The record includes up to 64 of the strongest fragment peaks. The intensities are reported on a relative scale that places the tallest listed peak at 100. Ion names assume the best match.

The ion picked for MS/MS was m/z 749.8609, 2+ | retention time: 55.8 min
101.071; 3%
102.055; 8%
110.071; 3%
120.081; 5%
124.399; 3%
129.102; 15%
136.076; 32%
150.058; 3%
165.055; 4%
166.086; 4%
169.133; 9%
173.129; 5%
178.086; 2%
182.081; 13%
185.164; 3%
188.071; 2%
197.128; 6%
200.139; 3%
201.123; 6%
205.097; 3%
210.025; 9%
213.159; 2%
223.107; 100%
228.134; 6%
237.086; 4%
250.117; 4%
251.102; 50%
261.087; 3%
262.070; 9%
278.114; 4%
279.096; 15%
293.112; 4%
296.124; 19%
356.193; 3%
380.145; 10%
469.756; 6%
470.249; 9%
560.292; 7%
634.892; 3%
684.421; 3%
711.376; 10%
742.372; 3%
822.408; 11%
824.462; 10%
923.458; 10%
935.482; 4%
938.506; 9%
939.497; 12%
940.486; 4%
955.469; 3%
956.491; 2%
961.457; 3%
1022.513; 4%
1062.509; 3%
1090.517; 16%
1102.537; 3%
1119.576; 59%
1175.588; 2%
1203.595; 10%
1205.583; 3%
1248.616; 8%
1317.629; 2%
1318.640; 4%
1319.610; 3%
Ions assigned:
a2 223.107
y9 1119.576
b2 251.102
immonium Y 136.076
y2 296.124
b9 1090.517
y2-NH3 279.096
y1 182.081
y6 822.408
y7 923.458
b10 1203.595
b3 380.145
internal PVTRQE 711.376
internal PV-CO 169.133
y10 1248.616
immonium E 102.055
y9 2+ 560.292
internal VT 201.123
internal PV 197.128
internal IN 228.134
internal VT-CO 173.129
y8 1022.513
internal YE 293.112
y2-H2O 278.114
y9-NH3 1102.537
internal IN-CO 200.139
immonium Q 101.071
b11 1317.629
First choice: SYEPVTRQEINY (high)
Elemental formula: C66H99N17O23 | Monoisotopic mass: 1497.7100 Da | Explained intensity: 72% | Cleavages seen: 8 of 11 | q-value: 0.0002 | Protein: Disks large homolog 2 (DLG2, Q15700) | Residues: 668-679 | Measured neutral mass: 1497.707 Da

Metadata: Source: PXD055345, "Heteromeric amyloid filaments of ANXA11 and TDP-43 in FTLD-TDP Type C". The biological source of the sample is Homo sapiens. Conditions of this sample: material: prefrontal cortex, sarkosyl-insoluble filament extract; clinical group: FTLD-TDP type C; extract: sarkosyl-insoluble, chymotrypsin digest; fraction: 1. The enzyme used for digestion was chymotrypsin. Spectra were acquired by HCD fragmentation; the instrument was Q Exactive Plus.